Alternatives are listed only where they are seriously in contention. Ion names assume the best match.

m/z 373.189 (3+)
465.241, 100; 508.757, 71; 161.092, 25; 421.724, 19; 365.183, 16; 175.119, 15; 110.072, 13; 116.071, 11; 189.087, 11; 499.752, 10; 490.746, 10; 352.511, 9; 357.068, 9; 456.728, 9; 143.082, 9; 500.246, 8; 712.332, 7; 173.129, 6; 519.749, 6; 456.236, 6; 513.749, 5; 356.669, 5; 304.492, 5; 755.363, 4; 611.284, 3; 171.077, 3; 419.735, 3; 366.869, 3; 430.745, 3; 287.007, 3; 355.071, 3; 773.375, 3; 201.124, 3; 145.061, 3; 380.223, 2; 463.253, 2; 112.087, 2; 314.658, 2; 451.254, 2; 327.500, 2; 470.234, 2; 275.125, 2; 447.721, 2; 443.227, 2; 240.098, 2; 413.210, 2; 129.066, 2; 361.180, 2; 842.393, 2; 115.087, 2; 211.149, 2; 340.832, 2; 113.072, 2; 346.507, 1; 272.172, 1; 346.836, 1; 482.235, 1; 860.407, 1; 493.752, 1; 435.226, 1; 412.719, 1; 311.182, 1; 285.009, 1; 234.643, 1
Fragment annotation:
- 175.119: y1
- 234.643: y3^2+
- 314.658: y4^2+
- 365.183: y5^2+
- 421.724: y6^2+
- 465.241: y7^2+
- 508.757: y8^2+
- 189.087: b2
- 451.254: y3-17
- 611.284: y4-17
- 712.332: y5-17
- 356.669: y5-17^2+
- 412.719: y6-18^2+
- 413.210: y6-17^2+
- 456.236: y7-18^2+
- 456.728: y7-17^2+
- 499.752: y8-18^2+
- 500.246: y8-17^2+
- 171.077: b2-18
- 161.092: a2
- 173.129: int SL-28
- 201.124: int SL
- 110.072: Imm-H
- 112.087: Imm-R-17
First choice: TSSLTC(+57.02)HRR
Est. probability: 99%
Mods: carbamidomethylation on C6 | Chemical formula: C43H76N18O15S | Bonds covered: 7 of 8 | Precursor neutral mass: 1116.545 Da | Order taken from the database: H7-R8

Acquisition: Derived from Homo sapiens. Conditions of this sample: strain: U2OS; material: cells; method: Q Exactive HF; fraction: F6. The data were collected using HCD fragmentation.